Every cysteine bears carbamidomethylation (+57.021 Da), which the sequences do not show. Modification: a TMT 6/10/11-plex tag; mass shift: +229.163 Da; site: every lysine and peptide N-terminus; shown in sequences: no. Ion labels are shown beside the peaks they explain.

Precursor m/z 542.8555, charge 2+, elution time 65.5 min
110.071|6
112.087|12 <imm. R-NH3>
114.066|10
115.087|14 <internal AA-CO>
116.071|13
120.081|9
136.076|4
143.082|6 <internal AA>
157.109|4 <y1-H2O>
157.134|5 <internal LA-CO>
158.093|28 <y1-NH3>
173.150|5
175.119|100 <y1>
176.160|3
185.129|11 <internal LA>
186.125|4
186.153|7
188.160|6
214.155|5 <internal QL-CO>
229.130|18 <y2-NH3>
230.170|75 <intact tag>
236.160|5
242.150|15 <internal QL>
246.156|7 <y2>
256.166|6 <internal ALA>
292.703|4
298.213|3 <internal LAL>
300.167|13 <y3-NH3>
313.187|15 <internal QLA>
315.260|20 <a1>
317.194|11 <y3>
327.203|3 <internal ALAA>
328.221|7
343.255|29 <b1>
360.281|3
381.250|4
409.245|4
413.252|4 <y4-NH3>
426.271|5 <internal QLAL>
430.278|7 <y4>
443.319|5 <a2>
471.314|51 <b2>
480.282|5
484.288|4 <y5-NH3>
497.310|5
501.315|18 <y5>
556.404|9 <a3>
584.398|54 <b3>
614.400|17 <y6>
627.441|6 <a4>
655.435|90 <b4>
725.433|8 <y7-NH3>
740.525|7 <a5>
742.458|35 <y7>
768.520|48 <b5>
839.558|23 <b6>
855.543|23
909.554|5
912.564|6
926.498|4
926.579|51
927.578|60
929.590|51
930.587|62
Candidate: LQLALAAR
Assignment confidence: very high
Modified residues: only the fixed ones
Calculated monoisotopic mass: 1083.6967 Da
Error: -0.3 ppm
Share of listed intensity explained: 68%
Backbone bonds with an ion: 7 of 7
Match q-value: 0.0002
Measured neutral mass: 1083.696 Da
Residues the ladder does not order: none

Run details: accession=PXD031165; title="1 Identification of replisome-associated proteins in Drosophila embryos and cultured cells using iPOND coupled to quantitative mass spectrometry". This one is from Drosophila melanogaster. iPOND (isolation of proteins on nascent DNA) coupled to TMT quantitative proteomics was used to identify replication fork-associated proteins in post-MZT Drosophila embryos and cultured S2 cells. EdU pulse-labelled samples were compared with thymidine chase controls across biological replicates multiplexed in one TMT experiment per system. The sample: extract: iPOND streptavidin pull-down of EdU-labelled nascent chromatin; multiplexed conditions: EdU pulse and thymidine chase replicates. Proteolysis: trypsin. Spectra were acquired by HCD fragmentation.